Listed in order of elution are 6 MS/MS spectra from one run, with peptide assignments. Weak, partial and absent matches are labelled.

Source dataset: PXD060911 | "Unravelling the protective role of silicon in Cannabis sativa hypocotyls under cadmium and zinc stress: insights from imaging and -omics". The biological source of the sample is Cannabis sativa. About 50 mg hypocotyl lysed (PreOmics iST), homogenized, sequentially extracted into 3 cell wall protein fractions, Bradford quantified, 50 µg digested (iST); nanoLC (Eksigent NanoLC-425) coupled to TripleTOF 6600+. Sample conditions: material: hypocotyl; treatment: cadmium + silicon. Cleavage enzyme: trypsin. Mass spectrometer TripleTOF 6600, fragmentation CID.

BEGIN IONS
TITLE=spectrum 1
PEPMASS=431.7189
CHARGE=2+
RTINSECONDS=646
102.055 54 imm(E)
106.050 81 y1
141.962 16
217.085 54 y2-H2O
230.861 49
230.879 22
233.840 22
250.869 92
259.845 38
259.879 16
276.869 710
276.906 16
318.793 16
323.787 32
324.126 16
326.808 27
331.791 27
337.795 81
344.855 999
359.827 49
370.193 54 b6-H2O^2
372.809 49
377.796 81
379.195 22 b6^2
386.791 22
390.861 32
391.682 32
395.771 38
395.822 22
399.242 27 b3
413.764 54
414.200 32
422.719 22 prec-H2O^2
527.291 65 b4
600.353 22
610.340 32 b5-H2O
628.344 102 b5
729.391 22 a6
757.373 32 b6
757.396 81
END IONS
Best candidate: LREQTES (high, 90%)
Theoretical neutral mass: 861.4192 Da; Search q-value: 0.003; Precursor neutral mass: 861.423 Da

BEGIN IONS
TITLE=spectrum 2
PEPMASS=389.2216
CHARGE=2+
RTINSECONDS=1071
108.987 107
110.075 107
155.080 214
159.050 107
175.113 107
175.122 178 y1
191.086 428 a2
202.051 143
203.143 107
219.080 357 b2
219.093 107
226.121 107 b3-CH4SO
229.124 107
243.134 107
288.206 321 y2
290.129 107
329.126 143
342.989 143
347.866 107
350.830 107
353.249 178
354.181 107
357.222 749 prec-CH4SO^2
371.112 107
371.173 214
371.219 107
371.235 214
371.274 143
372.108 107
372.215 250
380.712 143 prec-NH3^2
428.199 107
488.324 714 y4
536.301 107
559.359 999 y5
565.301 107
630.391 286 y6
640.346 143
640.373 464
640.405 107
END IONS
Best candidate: M[Oxidation]AASLLR (low, 40%) or M[Oxidation]AASILR (low, 40%) or M[Oxidation]AASLIR (very low, 20%)
Precursor neutral mass: 776.429 Da

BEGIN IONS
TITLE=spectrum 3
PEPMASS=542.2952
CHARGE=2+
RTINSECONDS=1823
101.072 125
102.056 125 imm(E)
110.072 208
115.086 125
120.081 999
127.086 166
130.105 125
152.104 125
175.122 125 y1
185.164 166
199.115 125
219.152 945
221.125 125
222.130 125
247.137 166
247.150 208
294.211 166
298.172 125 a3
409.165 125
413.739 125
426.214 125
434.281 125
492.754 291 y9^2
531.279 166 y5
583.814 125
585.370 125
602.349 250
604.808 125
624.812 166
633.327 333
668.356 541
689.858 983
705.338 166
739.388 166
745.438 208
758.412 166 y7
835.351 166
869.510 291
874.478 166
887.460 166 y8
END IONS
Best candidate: VPENIGDLAR (high, 90%)
Theoretical neutral mass: 1082.5720 Da; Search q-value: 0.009; Precursor neutral mass: 1082.576 Da

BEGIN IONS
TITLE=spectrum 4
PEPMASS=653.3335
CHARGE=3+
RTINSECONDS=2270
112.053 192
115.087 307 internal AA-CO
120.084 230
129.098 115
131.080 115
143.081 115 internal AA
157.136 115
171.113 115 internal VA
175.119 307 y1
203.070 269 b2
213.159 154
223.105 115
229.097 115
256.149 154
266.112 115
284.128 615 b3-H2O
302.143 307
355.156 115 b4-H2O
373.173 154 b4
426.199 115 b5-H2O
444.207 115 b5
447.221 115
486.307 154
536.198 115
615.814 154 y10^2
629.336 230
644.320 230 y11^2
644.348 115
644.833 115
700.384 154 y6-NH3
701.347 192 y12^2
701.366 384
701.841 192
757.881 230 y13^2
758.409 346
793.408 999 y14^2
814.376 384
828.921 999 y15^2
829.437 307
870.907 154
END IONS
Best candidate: DSVAALNGPTWEVETGRR (high, 90%)
Theoretical neutral mass: 1956.9654 Da; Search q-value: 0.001; Precursor neutral mass: 1956.979 Da

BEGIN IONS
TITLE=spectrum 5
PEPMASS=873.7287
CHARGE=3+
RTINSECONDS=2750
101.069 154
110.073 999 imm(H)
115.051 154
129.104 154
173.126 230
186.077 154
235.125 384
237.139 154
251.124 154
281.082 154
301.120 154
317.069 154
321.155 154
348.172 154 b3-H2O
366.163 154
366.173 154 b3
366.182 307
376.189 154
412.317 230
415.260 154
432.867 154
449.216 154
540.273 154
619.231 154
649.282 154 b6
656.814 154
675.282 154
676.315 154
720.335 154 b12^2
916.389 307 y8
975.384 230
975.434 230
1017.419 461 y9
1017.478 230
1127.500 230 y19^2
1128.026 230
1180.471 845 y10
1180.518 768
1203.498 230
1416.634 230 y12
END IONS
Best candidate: LDHPADLYDYHVYTSSSDMFSR (high, 90%)
Theoretical neutral mass: 2618.1384 Da; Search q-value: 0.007; Precursor neutral mass: 2618.164 Da

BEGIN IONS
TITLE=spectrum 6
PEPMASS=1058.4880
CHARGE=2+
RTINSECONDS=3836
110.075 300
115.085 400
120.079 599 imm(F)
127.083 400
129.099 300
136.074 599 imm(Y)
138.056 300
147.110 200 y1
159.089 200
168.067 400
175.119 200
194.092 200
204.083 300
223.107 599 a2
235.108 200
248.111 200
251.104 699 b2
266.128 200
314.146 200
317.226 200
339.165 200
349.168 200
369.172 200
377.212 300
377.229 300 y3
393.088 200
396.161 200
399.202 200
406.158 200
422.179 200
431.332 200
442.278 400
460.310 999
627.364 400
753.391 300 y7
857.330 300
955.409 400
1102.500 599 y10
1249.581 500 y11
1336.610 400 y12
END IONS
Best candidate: SYVNSQTSFFSDFASAMVK (high, 90%)
Theoretical neutral mass: 2114.9619 Da; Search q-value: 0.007; Precursor neutral mass: 2114.961 Da